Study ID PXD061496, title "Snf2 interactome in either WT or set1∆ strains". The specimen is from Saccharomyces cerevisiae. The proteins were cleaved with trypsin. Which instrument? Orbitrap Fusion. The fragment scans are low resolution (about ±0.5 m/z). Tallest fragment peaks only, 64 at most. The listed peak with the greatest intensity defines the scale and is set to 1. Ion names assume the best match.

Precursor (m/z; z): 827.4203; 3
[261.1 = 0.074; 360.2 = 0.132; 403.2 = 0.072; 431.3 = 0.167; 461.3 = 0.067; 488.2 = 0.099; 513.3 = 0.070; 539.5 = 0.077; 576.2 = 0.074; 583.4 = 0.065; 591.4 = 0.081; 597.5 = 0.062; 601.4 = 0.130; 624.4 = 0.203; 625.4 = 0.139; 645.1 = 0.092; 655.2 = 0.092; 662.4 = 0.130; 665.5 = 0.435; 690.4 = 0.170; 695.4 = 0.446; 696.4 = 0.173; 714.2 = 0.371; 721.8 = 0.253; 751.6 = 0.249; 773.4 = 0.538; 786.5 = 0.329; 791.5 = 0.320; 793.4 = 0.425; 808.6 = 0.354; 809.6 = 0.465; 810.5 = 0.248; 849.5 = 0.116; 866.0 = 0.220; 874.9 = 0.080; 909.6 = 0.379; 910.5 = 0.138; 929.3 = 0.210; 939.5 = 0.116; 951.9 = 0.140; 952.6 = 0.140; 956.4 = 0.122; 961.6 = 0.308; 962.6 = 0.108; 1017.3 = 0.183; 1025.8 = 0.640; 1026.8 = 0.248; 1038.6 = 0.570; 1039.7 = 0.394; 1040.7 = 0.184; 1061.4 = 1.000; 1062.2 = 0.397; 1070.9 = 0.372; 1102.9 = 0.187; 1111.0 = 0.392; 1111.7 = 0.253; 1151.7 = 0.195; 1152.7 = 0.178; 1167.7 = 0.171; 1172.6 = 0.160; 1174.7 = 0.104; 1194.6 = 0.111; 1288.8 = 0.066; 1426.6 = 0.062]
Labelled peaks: 1061.4: y18 2+, 1025.8: y17 2+, 1038.6: y9, 773.4: y20 3+, 695.4: y6, 665.5: b11 2+, 1039.7: y9 iso1, 1111.0: y19 2+ or b19 2+, 909.6: y8, 808.6: y7, 786.5: b13 2+, 721.8: b12 2+, 866.0: y15 2+, 929.3: b16 2+, 624.4: y5, 1151.7: y10, 1152.7: y10 iso1, 696.4: y6 iso1, 1167.7: b20 2+, 431.3: b4, 951.9: y16 2+, 910.5: y8 iso1, 360.2: b3, 1174.7: b10-H2O, 645.1: y11 2+, 576.2: y10 2+, 261.1: b2, 403.2: a4, 461.3: y4, 1288.8: y11
Matches:
  YPVAFD[Carbamidomethyl]NINTHIETLAYNSLK, probability 85%
  YPVAFDNINTH[Carbamidomethyl]IETLAYNSLK, probability 5%
Same sequence; the site is what is uncertain.
Calculated monoisotopic mass: 2479.2383 Da
Mass error: +0.3 ppm
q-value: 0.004
Protein match: Transcription regulatory protein SNF2 (SNF2, P22082)
Species: Saccharomyces cerevisiae
Observed mass: 2479.239 Da